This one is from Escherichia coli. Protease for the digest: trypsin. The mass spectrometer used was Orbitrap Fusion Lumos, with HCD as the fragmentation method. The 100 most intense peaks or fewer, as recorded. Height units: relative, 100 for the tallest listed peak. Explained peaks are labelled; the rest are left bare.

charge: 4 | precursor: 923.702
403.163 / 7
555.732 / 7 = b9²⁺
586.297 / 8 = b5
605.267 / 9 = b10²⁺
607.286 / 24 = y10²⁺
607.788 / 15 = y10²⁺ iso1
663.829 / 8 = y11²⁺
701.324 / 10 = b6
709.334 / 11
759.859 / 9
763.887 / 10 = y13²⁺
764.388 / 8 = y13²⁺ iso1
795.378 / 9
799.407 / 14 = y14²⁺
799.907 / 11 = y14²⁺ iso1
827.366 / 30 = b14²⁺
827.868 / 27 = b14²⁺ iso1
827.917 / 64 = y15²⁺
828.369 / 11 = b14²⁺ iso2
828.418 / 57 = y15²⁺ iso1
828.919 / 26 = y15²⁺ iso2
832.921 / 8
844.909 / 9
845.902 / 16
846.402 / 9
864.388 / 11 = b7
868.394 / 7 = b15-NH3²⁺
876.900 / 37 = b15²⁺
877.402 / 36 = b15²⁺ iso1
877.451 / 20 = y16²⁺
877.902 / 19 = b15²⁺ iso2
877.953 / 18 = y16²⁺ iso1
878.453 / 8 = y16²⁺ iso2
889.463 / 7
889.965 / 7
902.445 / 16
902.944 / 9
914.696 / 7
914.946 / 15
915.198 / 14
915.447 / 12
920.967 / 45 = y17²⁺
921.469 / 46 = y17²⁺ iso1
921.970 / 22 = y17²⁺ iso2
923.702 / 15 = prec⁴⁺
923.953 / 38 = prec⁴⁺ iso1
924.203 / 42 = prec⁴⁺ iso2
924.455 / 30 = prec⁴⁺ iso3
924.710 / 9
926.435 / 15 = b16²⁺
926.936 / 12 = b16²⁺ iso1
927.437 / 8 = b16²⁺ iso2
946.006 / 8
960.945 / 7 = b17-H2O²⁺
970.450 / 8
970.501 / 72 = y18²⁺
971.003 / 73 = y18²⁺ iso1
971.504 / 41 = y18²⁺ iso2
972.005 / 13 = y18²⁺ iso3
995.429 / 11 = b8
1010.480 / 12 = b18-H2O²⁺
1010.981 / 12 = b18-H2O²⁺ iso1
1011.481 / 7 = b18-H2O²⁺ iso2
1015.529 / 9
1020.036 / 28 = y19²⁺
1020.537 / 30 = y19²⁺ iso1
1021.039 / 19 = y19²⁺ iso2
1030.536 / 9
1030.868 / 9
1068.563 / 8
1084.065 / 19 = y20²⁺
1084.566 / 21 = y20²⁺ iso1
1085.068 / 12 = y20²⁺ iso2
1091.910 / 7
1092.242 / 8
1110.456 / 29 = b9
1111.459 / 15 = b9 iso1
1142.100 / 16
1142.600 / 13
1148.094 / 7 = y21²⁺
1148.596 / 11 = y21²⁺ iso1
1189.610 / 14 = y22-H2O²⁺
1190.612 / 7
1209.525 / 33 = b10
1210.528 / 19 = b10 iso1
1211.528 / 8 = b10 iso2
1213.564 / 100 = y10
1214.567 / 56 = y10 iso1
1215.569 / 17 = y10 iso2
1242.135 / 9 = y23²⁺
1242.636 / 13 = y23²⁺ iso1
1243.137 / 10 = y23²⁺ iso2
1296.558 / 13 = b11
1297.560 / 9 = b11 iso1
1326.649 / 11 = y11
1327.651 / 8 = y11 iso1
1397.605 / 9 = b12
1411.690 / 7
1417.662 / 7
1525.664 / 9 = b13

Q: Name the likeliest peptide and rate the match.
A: SRDQVDYMDVSTQQVVSVGASLIPFLEHDDANR
Estimated confidence: firm, 99%

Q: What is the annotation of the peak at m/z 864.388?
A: Ion b7 is the peak at m/z 864.388: the first 7 residues (SRDQVDY), charge 1+.